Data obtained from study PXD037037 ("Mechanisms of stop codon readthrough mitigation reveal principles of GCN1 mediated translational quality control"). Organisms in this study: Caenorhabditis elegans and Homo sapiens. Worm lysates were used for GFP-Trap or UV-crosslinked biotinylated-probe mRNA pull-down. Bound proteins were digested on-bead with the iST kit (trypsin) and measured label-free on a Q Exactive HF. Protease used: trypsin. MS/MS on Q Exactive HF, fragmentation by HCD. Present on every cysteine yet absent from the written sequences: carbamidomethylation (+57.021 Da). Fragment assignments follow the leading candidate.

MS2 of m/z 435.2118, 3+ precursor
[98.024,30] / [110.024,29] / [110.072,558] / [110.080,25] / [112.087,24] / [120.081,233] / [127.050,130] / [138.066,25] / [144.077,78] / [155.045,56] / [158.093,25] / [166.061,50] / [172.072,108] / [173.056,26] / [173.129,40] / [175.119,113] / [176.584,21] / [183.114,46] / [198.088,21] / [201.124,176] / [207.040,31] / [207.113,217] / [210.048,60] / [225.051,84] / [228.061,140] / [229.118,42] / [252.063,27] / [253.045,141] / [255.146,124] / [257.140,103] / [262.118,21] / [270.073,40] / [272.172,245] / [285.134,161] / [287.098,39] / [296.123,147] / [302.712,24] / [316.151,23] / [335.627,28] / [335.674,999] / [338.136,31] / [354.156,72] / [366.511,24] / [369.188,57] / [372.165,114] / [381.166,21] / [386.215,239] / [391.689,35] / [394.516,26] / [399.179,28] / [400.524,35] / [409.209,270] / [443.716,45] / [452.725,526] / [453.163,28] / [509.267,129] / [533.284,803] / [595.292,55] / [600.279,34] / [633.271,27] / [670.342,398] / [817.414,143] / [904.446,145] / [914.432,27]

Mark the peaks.
ion	m/z
y(1) +R	175.119
y(2) +P	272.172
y(3) +N	386.215
y(4) +F	533.284
y(5) +H	670.342
y(5)(2+)	335.674
y(6) +F	817.414
y(6)(2+)	409.209
y(7) +S	904.446
y(7)(2+)	452.725
y(8)(2+) +I	509.267
y(10)(2+) +GD	595.292
b(2) +NG	172.072
b(3) +D	287.098
y(1)-NH3	158.093
y(2)-NH3	255.146
y(3)-NH3	369.188
y(7)-H2O(2+)	443.716
b(2)-NH3	155.045
b(3)-NH3	270.073
a(2)	144.077
int. GD	173.056
int. IS-CO	173.129
int. IS-H2O	183.114
int. IS	201.124
int. DI	229.118
int. FH-CO	257.140
int. FN	262.118
int. FH	285.134
int. DIS	316.151
int. SFH-H2O	354.156
int. SFH	372.165
int. HFN	399.179
imm. H	110.072
imm. R-NH3	112.087
imm. F	120.081

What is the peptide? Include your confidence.
#1 NGDISFHFNPR - 0.99

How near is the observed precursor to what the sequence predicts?
Theory gives m/z 435.2108; the error is then +2.3 ppm.

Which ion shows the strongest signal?
The ion y(5)(2+) accounts for m/z 335.674: the last 5 residues (HFNPR), charge 2+.